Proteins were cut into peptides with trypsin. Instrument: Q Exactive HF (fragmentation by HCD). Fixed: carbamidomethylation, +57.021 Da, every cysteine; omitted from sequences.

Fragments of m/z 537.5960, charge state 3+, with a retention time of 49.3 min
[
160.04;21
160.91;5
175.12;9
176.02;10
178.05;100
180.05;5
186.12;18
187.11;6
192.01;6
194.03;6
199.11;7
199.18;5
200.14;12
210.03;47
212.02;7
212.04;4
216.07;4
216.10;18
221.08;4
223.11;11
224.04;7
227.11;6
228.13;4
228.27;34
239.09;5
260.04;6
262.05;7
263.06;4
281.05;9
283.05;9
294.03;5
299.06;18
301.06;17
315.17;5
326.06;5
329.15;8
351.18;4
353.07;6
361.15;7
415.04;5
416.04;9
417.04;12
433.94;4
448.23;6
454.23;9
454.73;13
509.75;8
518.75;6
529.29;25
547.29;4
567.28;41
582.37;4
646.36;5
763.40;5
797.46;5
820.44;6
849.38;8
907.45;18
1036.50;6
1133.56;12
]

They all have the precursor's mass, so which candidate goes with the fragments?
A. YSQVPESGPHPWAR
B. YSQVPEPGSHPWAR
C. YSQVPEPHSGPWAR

A fits best.

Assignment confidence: 0.99
Peak annotations:
175.12	y1
223.11	a2
361.15	b3-H2O
454.23	y8²⁺
509.75	y9-H2O²⁺
518.75	y9²⁺
529.29	y4
567.28	y10²⁺
763.40	y6
820.44	y7
907.45	y8
1036.50	y9
1133.56	y10